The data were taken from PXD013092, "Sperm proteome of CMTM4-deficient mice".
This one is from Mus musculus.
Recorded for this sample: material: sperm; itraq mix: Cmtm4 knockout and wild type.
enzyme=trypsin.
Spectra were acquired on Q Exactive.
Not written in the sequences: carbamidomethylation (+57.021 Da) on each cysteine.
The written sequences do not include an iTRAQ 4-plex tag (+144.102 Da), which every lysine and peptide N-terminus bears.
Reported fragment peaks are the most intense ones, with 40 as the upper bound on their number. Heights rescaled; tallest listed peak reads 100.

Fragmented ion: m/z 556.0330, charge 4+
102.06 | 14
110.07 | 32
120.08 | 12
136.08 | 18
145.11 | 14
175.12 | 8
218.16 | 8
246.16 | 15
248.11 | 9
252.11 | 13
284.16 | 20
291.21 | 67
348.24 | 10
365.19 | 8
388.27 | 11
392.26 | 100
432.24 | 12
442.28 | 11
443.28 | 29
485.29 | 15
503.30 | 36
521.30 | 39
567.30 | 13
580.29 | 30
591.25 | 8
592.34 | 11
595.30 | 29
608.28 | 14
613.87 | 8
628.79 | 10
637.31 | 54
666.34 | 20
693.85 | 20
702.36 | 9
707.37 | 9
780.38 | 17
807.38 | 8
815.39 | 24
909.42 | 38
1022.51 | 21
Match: TWYANEIHNLQDAETK
Certainty: near certain
Alternative assignments: none
Mods: only the fixed ones
Calculated monoisotopic mass: 2220.1055 Da
Cleavages seen: 15 of 15
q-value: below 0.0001
Observed mass: 2220.103 Da
Order not fixed by the main ion series: none
Peak assignments:
102.06 | 14 immonium E
110.07 | 32 immonium H
120.08 | 12 n/a
136.08 | 18 immonium Y
145.11 | 14 whole tag
175.12 | 8 n/a
218.16 | 8 a1
246.16 | 15 b1
248.11 | 9 n/a
252.11 | 13 internal-HN
284.16 | 20 n/a
291.21 | 67 y1
348.24 | 10 n/a
365.19 | 8 internal-IHN
388.27 | 11 n/a
392.26 | 100 y2
432.24 | 12 b2
442.28 | 11 n/a
443.28 | 29 n/a
485.29 | 15 n/a
503.30 | 36 y3-H2O
521.30 | 39 y3
567.30 | 13 a3
580.29 | 30 b8^2+
591.25 | 8 n/a
592.34 | 11 y4
595.30 | 29 b3
608.28 | 14 n/a
613.87 | 8 n/a
628.79 | 10 b9-NH3^2+
637.31 | 54 b9^2+
666.34 | 20 b4
693.85 | 20 b10^2+
702.36 | 9 n/a
707.37 | 9 y5
780.38 | 17 b5
807.38 | 8 n/a
815.39 | 24 b12^2+
909.42 | 38 b6
1022.51 | 21 b7